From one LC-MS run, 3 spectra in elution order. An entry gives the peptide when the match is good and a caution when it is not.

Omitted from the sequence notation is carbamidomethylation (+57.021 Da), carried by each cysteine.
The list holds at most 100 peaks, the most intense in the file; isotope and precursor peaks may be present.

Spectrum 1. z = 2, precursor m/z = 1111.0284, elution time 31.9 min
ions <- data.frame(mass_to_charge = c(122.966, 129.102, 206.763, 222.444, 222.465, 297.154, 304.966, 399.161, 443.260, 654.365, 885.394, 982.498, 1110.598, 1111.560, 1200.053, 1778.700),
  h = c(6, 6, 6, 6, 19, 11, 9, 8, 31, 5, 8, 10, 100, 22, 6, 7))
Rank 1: SSHSICNVQHELSSPNPAQK isolated at M+1
Confidence: about even, 60%
Peak assignments: 443.260 is y4; 297.154 is int. PAQ; 399.161 is b4; 885.394 is b8; 129.102 is y1-H2O; 654.365 is y6

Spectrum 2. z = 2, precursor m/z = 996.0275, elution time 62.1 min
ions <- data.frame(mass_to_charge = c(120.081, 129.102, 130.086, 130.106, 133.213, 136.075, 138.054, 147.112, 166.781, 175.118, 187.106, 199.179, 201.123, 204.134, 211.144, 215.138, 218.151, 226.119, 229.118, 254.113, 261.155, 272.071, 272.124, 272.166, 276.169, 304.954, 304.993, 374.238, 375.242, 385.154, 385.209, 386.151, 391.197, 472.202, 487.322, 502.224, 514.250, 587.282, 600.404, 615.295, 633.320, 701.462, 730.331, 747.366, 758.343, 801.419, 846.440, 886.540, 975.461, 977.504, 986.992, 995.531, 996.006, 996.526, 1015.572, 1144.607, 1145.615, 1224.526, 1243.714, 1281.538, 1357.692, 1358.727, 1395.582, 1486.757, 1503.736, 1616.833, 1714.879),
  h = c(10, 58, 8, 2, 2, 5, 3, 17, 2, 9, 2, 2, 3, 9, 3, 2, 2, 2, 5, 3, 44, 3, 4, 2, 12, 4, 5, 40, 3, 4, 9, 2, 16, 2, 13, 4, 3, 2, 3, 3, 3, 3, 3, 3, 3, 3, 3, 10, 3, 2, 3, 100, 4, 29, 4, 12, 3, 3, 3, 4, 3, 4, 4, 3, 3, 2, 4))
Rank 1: FKDLENVEEGQTLIIGGK isolated at M+1
Confidence: almost certain, 99%
Theoretical neutral mass: 1989.0419 Da
Peak assignments: 129.102 is y1-H2O; 261.155 is y3; 374.238 is y4; 147.112 is y1; 391.197 is b3; 487.322 is y5; 276.169 is b2; 1144.607 is y11; 120.081 is imm(F); 886.540 is y9; 204.134 is y2; 130.086 is y1-NH3; 229.118 is int. DL; 1015.572 is y10; 1714.879 is y16; 730.331 is b6-NH3; 375.242 is y4 13C; 747.366 is b6; 701.462 is y7; 986.992 is prec-NH3++; 600.404 is y6; 1145.615 is y11 13C; 1503.736 is b13; 975.461 is b8; 633.320 is b5; 846.440 is b7; 201.123 is int. DL-CO; 1486.757 is y14; 472.202 is int. DLEN; 215.138 is int. TL; 1616.833 is b14; 187.106 is y2-NH3; 130.106 is y1-H2O 13C

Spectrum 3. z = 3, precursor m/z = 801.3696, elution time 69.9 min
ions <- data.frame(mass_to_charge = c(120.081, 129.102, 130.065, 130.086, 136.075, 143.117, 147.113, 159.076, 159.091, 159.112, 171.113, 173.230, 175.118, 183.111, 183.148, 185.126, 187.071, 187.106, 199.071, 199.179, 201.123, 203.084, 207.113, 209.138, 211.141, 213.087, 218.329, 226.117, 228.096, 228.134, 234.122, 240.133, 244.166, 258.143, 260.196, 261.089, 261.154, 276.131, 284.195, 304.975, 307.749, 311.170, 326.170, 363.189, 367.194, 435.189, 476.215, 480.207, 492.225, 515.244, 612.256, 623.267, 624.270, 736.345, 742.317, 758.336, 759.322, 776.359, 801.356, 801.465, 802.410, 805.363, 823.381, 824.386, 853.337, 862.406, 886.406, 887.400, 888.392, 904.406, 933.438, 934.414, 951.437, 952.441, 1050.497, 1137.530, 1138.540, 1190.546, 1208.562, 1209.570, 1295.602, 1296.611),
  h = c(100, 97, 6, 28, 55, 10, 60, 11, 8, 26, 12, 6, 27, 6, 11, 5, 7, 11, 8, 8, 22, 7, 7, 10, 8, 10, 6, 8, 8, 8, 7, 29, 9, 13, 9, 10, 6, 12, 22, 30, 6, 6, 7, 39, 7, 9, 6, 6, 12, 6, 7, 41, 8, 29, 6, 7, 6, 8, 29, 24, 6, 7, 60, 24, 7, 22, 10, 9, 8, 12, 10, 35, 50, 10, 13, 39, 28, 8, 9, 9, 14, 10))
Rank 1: QKEENFQMASASVQSLMESEK isolated at M+1
Confidence: almost certain, 99%
Theoretical neutral mass: 2400.0937 Da
Peak assignments: 120.081 is b2-H2O++; 129.102 is y1-H2O; 147.113 is y1; 823.381 is y7; 951.437 is y8; 623.267 is y5; 1137.530 is y10; 363.189 is y3; 934.414 is y8-NH3; 736.345 is y6; 240.133 is b2-NH3; 1138.540 is y10 13C; 130.086 is y1-NH3; 159.112 is int. SV-CO; 824.386 is y7 13C; 201.123 is int. SL; 1295.602 is y12; 1050.497 is y9; 258.143 is y2-H2O; 276.131 is int. FQ; 492.225 is y4; 904.406 is b7; 159.076 is int. AS; 187.106 is int. SV; 886.406 is b7-H2O; 1296.611 is y12 13C; 933.438 is y8-H2O; 261.089 is int. ME; 952.441 is y8 13C; 1208.562 is y11; 1209.570 is y11 13C; 776.359 is b6; 1190.546 is y11-H2O; 624.270 is y5 13C; 228.134 is int. VQ; 612.256 is b5-NH3; 805.363 is y7-H2O; 758.336 is b6-H2O; 203.084 is int. MA; 183.111 is int. SL-H2O; 515.244 is b4; 476.215 is y8++; 130.065 is y2-NH3++; 759.322 is b6-NH3

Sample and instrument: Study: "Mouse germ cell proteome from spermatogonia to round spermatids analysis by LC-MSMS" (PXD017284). The sample under study is from Mus musculus. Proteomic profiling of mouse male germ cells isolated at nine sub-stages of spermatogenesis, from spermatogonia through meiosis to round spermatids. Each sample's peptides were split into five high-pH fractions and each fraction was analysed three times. Sample details: material: male germ cells; fraction: fraction 2. Peptides were generated by digestion with trypsin. Data were collected with HCD fragmentation on Q Exactive HF.